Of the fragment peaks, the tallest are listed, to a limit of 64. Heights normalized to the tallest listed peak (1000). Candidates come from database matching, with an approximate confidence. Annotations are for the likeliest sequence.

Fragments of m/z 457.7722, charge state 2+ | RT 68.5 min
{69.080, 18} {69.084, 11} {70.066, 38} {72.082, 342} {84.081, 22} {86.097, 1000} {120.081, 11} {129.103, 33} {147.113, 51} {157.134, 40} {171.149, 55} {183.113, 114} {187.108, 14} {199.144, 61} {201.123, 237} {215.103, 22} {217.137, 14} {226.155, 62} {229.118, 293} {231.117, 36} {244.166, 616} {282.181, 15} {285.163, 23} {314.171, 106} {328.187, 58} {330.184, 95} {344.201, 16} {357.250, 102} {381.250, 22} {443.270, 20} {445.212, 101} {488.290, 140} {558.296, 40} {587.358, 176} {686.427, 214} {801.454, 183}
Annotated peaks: imm P = 70.066, imm V = 72.082, imm K-17 = 84.081, imm L/I = 86.097, y1-18 = 129.103, y1 = 147.113, int(VV-28) = 171.149, int(DV-28) = 187.108, int(VV) = 199.144, a2 = 201.123, int(DV) = 215.103, y2-18 = 226.155, b2 = 229.118, int(VM) = 231.117, y2 = 244.166, int(DVV) = 314.171, b3 = 328.187, int(VVM) = 330.184, int(VML) = 344.201, y3 = 357.250, int(VVML) = 443.270, int(DVVM) = 445.212, y4 = 488.290, b5 = 558.296, y5 = 587.358, y6 = 686.427, y7 = 801.454
Best candidate: LDVVMLPK
Match confidence: very high
PTMs: none | Formula: C42H75N9O11S | Calculated monoisotopic mass: 913.5307 Da | Error: -0.9 ppm | Explained intensity: 94% | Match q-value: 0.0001 | Precursor neutral mass: 913.530 Da | Residues the ladder does not order: none

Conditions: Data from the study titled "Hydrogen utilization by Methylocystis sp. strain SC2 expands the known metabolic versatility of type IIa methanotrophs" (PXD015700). This one is from Methylocystis hydrogenophila. Sample details: strain: SC2; material: cells. Proteolysis was carried out with trypsin. Instrument of acquisition: Q Exactive.